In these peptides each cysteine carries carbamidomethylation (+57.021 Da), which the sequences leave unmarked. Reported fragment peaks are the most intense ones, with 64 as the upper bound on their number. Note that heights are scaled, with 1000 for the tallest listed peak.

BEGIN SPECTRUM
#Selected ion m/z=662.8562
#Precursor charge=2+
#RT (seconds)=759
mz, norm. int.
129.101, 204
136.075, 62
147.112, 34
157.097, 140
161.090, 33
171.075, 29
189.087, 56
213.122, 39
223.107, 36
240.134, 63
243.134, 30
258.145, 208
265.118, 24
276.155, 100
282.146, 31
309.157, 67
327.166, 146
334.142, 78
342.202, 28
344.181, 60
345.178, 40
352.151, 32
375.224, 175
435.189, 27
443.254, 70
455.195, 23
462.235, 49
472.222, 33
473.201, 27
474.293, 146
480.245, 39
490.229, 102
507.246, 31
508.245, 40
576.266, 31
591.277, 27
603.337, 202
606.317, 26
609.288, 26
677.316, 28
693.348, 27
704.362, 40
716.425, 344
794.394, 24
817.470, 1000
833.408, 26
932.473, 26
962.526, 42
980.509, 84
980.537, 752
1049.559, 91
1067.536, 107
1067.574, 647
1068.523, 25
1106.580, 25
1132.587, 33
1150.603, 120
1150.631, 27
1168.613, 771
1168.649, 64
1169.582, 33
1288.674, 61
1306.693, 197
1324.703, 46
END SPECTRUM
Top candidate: GVTSYTLEVVEK (confidence 0.99)
Error: +4.3 ppm; Intensity explained: 84%; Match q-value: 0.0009
Fragment matches: a2 = 129.101, imm. Y = 136.075, y1 = 147.112, b2 = 157.097, internal TS-H2O = 171.075, internal TS = 189.087, b3-H2O = 240.134, internal LE = 243.134, b3 = 258.145, internal YT = 265.118, y2 = 276.155, b4-H2O = 327.166, internal TSY-H2O = 334.142, internal LEV = 342.202, internal TLE = 344.181, b4 = 345.178, internal TSY = 352.151, y3 = 375.224, internal TLEV = 443.254, y4 = 474.293, a5 = 480.245, b5-H2O = 490.229, internal YTLE = 507.246, b5 = 508.245, b6-H2O = 591.277, y5 = 603.337, b6 = 609.288, b7-H2O = 704.362, y6 = 716.425, y7 = 817.470, b8-H2O = 833.408, b9-H2O = 932.473, y8-H2O = 962.526, y8 = 980.537, b10 = 1049.559, y9 = 1067.574, y10-H2O = 1150.603, y10 = 1168.613, p = 1324.703

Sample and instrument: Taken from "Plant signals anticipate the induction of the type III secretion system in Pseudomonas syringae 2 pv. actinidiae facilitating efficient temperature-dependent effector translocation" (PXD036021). Species sampled: Pseudomonas syringae. The sample was digested using trypsin. Acquisition instrument: TripleTOF 5600.